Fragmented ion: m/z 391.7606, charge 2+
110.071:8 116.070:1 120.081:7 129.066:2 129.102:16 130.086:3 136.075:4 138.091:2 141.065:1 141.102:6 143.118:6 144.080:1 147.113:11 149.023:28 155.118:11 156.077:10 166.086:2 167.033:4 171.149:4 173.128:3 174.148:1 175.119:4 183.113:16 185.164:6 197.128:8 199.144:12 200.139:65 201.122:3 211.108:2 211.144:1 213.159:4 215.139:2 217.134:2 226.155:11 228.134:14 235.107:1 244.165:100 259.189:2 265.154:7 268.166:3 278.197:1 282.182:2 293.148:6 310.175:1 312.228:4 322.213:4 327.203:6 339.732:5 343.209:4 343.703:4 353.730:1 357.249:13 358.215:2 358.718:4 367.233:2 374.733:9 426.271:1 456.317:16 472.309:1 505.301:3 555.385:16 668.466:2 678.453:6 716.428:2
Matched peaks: 129.102: y1-H2O; 130.086: y1-NH3; 147.113: y1; 171.149: VV-CO internal; 185.164: LV-CO internal; 199.144: VV internal; 200.139: a2; 211.108: b2-NH3; 211.144: IP internal; 213.159: LV internal; 226.155: y2-H2O; 228.134: b2; 244.165: y2; 278.197: y5++; 310.175: b3-NH3; 312.228: LVV internal; 327.203: b3; 357.249: y3; 426.271: b4; 456.317: y4; 555.385: y5; 668.466: y6
Likeliest peptide: NLVVIPK - 99%
Elemental formula: C37H67N9O9 | Precursor error: +0.6 ppm | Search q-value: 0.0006 | Protein: Aldo-keto reductase family 1 member B1 (AKR1B1, P15121) | Location: 257-263 | Organism: Homo sapiens | Neutral mass: 781.507 Da | Stretches of unproven order: none

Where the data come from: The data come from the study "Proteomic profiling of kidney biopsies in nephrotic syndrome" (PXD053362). Species of origin: Homo sapiens. Kidney biopsies from children and adults with idiopathic nephrotic syndrome, classified as minimal change disease or focal segmental glomerulosclerosis across three age groups, were laser-microdissected into glomeruli and tubulointerstitium and analysed by label-free proteomics. The aim was to find proteomic patterns related to histological pattern and age. Sample details: material: laser-microdissected kidney biopsy tissue (FFPE); clinical group: idiopathic nephrotic syndrome. Enzyme: trypsin. Mass spectrometer: Orbitrap Exploris 480. Fragmentation method: HCD.